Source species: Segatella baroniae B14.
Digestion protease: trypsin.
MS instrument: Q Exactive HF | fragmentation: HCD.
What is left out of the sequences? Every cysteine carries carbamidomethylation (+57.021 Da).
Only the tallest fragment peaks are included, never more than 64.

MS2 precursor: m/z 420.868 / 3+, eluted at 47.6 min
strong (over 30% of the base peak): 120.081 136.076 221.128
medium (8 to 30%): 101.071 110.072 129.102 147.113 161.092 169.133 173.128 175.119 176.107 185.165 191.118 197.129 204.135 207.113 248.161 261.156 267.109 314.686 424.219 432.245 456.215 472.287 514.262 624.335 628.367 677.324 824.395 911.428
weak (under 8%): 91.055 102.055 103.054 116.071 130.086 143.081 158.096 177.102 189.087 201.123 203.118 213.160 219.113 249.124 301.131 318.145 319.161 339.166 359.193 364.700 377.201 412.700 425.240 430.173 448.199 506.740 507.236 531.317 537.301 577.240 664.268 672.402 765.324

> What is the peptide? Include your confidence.
TFTSFYHETK
Reliability: 99%

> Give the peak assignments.
120.08	immonium F
221.13	a2
136.08	immonium Y
129.10	y1-H2O
677.32	y5
514.26	y4
824.40	y6
147.11	y1
161.09	int TS-CO
110.07	immonium H
911.43	y7
248.16	y2
456.22	y7 2+
267.11	int HE
359.19	y3-H2O
412.70	y6 2+
130.09	y1-NH3
249.12	b2
189.09	int TS
377.20	y3
430.17	int YHE
506.74	y8 2+
301.13	int YH
116.07	y2-NH3 2+
448.20	int FYH
102.06	immonium E
577.24	int FYHE
339.17	y5 2+